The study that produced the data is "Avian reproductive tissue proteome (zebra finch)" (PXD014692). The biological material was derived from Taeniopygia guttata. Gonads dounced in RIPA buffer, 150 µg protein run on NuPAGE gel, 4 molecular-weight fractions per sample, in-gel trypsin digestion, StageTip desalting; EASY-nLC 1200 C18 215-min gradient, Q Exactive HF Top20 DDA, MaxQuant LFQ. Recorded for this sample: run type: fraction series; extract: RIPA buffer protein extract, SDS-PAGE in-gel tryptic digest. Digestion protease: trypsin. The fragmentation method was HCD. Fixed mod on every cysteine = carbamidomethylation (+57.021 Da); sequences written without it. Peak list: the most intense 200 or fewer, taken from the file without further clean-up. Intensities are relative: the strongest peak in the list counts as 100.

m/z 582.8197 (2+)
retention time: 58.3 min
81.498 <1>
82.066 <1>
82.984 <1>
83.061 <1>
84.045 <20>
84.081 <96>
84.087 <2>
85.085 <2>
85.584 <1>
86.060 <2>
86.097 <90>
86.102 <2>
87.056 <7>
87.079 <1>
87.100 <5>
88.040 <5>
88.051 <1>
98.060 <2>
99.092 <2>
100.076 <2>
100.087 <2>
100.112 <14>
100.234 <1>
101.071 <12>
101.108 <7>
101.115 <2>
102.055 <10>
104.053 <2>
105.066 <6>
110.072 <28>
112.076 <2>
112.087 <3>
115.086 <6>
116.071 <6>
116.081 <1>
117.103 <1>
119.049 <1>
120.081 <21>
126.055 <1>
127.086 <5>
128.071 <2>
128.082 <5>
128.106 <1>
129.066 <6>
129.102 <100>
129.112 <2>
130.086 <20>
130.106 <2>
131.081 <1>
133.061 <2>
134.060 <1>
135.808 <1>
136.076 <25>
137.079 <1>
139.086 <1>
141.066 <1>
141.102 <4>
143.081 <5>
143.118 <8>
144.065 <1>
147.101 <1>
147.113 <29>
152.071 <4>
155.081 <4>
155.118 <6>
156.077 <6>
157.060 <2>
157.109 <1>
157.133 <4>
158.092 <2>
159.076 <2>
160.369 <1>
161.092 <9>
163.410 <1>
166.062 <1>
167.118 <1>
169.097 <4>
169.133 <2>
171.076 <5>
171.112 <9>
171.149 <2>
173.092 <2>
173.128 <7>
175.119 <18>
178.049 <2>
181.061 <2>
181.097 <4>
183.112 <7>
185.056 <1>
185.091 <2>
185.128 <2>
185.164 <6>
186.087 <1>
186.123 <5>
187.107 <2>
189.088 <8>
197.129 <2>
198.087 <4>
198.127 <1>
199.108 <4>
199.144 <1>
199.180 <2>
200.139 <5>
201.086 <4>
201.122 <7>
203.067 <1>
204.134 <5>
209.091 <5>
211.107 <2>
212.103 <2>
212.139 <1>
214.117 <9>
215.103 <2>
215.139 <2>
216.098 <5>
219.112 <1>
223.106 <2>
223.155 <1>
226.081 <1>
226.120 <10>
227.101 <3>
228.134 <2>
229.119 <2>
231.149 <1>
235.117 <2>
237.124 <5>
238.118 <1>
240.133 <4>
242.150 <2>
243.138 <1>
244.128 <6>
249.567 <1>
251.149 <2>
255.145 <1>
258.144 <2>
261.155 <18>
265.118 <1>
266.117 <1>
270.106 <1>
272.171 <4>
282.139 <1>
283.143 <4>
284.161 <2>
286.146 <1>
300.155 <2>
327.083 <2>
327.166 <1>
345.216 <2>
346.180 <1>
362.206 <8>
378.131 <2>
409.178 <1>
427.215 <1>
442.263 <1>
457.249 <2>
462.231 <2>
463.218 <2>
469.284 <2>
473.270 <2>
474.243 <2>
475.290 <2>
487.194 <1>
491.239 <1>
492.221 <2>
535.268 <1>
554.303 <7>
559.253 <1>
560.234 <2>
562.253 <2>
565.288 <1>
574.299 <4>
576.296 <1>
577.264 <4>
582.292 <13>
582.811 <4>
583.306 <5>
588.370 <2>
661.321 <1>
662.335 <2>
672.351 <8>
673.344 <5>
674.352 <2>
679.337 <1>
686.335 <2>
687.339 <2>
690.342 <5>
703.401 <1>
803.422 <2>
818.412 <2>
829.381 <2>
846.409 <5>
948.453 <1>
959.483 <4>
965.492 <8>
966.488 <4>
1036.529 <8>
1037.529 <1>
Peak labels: y1 (147.113); y2 (261.155); y3 (362.206); y4 (475.290); y5 (588.370); y6 (703.401); y7 (818.412); y8 (965.492); y9 (1036.529); b2 (200.139); b4 (462.231); b5 (577.264); b6 (690.342); b7 (803.422); y1-18 (129.102); y1-17 (130.086); y2-17 (244.128); y8-17 (948.453); y8-18^2 (474.243); b2-17 (183.112); b5-18 (559.253); b5-17 (560.234); a1 (101.108); parent-17^2 (574.299); parent^2 (582.811); int(FDD) (378.131); int(ILTN) (442.263); imm(K-17) (84.081); imm(L/I) (86.097); imm(N) (87.056); imm(D) (88.040); imm(F) (120.081); imm(K-17) 13C (85.085); y1-18 13C (130.106); y8 13C (966.488); y9 13C (1037.529)
Putative peptide: KAFDDILTNK
Match confidence: 0.99
Alternatives: none close
Elemental formula: C52H85N13O17
Monoisotopic mass: 1163.6186 Da
Error: +5.3 ppm
Share of listed intensity explained: 47%
Backbone bonds with an ion: 9 of 9
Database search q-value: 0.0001
Protein: Hematopoietic prostaglandin D synthase (HPGDS, H0YY59)
Taxon: Taeniopygia guttata
Neutral mass: 1163.625 Da